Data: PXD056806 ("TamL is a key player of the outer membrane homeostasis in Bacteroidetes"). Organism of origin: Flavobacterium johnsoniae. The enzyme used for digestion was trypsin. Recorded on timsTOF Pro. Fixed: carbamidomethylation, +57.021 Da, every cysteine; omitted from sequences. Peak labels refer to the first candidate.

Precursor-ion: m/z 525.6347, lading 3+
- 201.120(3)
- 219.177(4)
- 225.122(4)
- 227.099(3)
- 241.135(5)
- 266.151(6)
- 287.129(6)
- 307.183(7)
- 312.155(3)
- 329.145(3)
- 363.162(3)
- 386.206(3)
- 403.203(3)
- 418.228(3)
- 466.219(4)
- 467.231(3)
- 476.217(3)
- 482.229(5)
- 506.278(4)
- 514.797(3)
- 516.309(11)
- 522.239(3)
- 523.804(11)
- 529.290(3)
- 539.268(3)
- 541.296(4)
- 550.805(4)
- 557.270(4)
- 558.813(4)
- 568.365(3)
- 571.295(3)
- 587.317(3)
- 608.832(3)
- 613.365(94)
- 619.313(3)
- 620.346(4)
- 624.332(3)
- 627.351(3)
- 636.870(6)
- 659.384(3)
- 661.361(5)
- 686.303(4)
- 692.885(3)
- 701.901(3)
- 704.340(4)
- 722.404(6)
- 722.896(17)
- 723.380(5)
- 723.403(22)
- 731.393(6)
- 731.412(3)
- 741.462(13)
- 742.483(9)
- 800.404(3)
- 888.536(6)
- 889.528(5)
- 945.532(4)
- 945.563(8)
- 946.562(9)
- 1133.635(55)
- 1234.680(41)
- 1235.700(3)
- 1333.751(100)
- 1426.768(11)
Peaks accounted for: 1333.751 [y12]; 613.365 [y5]; 1133.635 [y10]; 1234.680 [y11]; 723.403 [y13-NH3²⁺ iso1]; 722.896 [y13-NH3²⁺]; 741.462 [y6]; 523.804 [y9²⁺]; 516.309 [y4]; 946.562 [y8 iso1]; 945.563 [y8]; 307.183 [y5²⁺]; 722.404 [y13-H2O²⁺]; 888.536 [y7]; 287.129 [y2-NH3]; 558.813 [y10-NH3²⁺]; 225.122 [b2-NH3]; 514.797 [y9-H2O²⁺]; 731.412 [y13²⁺]; 386.206 [y3-NH3]; 608.832 [y11-H2O²⁺]; 529.290 [b5]
Likeliest peptide: IQVTSTGFKPIVQ[Deamidated]R [98%]
Chemical formula: C71H119N19O21; Monoisotopic mass: 1573.8828 Da; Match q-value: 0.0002; Source protein: TonB-dependent receptor, plug (Fjoh_0928, A5FLE9); Organism: Flavobacterium johnsoniae; Observed mass: 1573.882 Da; Residues the ladder does not order: I11-R14